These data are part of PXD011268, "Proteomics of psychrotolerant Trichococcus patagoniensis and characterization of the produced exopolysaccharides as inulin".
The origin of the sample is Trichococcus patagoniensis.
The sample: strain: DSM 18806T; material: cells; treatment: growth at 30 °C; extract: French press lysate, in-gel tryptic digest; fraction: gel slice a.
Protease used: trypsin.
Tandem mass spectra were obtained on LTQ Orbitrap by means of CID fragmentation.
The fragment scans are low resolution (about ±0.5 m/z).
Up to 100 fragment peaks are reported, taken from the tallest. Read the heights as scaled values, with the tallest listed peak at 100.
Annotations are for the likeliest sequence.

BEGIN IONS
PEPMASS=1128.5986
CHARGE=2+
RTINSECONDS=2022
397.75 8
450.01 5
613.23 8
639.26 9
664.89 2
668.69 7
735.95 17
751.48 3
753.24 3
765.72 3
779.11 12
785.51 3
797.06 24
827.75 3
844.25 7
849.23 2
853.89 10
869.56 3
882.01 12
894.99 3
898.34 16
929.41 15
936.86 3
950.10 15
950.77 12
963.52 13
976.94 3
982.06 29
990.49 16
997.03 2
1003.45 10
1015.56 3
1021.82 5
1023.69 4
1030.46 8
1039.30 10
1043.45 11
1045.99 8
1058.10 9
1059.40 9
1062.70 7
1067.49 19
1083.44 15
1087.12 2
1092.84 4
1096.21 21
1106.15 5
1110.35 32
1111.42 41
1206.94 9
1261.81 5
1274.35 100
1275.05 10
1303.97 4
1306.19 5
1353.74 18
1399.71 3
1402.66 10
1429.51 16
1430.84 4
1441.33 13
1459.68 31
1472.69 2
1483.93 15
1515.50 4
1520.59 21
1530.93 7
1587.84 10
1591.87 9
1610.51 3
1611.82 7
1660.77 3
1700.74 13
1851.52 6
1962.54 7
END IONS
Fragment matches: 450.01 [y4], 664.89 [y6], 735.95 [y7], 765.72 [y16^2], 779.11 [b8-H2O], 797.06 [b8], 849.23 [y8], 898.34 [y19-H2O^2], 950.10 [y9], 982.06 [b10], 1274.35 [y13], 1402.66 [y14], 1441.33 [y15-H2O], 1459.68 [y15], 1520.59 [b16], 1700.74 [y18]
Peptide call: EAEIIIGAGQPGAVTIATNM[Oxidation]AGR
Confidence: firm
Chemical formula: C95H162N28O33S; Calculated monoisotopic mass: 2255.1580 Da; Error: +10.9 ppm; Bonds covered: 10 of 22; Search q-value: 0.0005; From protein: Protein translocase subunit SecA (secA, A0A2T5IMH3); Residues: 467-489; Taxon: Trichococcus patagoniensis; Neutral mass: 2255.183 Da; Residues whose order the peaks leave open: E1-I5, I6-G7, P11-V14, T18-N19, M20-R23